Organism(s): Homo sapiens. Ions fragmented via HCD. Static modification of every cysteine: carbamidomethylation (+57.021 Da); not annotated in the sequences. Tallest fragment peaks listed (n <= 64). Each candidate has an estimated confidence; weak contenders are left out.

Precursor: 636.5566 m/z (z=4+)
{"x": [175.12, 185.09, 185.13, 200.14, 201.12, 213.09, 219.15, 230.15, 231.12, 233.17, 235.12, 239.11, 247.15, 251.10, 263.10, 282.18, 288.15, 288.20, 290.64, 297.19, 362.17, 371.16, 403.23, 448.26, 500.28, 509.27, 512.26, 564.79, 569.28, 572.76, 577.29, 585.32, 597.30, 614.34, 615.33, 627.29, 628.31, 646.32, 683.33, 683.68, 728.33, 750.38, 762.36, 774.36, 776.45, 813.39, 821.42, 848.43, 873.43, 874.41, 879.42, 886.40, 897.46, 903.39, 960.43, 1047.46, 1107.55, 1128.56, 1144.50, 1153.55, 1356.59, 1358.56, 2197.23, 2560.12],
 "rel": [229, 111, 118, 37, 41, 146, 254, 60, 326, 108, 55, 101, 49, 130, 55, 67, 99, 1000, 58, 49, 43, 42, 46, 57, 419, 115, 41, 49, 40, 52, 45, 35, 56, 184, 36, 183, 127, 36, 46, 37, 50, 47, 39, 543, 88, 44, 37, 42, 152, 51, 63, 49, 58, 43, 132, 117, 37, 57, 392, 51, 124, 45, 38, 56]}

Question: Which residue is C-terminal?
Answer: R = arginine.

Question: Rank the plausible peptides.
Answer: {"VFDYTKHPAKPDPSGECNPDLR": 0.99}

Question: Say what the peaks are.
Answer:
- y1, 175.12
- internal PS, 185.09
- internal AK, 200.14
- internal PD, 213.09
- a2, 219.15
- internal TK, 230.15
- internal HP, 235.12
- b2, 247.15
- internal FD, 263.10
- y2, 288.20
- internal PAK, 297.19
- b3, 362.17
- internal PSGE, 371.16
- y3, 403.23
- y4, 500.28
- internal PAKPD, 509.27
- y10 2+, 572.76
- y5-NH3, 597.30
- y5, 614.34
- y6, 774.36
- b7-H2O, 873.43
- b7-NH3, 874.41
- y16-H2O 2+, 886.40
- y7, 903.39
- y8, 960.43
- y9, 1047.46
- y10, 1144.50
- y12, 1356.59

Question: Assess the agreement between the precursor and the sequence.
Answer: The calculated m/z comes out at 636.5550, for an error of +2.4 ppm.

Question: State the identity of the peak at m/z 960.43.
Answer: Peak m/z 960.43 -> y8: the last 8 residues (GECNPDLR), charge 1+.

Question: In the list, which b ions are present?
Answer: b2 and b3.